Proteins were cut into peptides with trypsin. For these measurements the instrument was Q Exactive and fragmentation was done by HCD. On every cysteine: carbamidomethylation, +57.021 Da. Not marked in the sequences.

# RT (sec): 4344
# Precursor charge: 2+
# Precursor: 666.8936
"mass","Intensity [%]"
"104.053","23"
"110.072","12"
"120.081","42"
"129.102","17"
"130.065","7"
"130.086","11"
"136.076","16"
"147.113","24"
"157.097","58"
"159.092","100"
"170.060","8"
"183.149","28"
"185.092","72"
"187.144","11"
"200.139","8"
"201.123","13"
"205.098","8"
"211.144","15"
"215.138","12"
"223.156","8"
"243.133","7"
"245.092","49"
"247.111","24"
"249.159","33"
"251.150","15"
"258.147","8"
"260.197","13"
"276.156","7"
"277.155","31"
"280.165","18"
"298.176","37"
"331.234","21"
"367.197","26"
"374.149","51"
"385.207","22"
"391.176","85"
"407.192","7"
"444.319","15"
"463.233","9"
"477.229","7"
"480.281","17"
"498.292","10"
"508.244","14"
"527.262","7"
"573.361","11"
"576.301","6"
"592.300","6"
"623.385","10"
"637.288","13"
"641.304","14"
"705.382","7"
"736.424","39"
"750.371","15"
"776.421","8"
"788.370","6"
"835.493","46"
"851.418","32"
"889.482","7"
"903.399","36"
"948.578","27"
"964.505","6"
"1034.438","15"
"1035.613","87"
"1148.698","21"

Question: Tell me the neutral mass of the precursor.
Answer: 1331.773 Da, calculated as (m/z − 1.00728) × 2.

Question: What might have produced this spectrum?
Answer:
  SPISLVYEIALK (0.99)

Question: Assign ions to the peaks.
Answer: 147.113 is y1 | 260.197 is y2 | 331.234 is y3 | 444.319 is y4 | 573.361 is y5 | 736.424 is y6 | 835.493 is y7 | 948.578 is y8 | 1035.613 is y9 | 1148.698 is y10 | 185.092 is b2 | 298.176 is b3 | 385.207 is b4 | 498.292 is b5 | 129.102 is y1-H2O | 130.086 is y1-NH3 | 280.165 is b3-H2O | 367.197 is b4-H2O | 480.281 is b5-H2O | 157.097 is a2 | 183.149 is internal PI-CO | 201.123 is internal IS | 211.144 is internal PI | 215.138 is internal EI-CO | 243.133 is internal EI | 136.076 is imm(Y)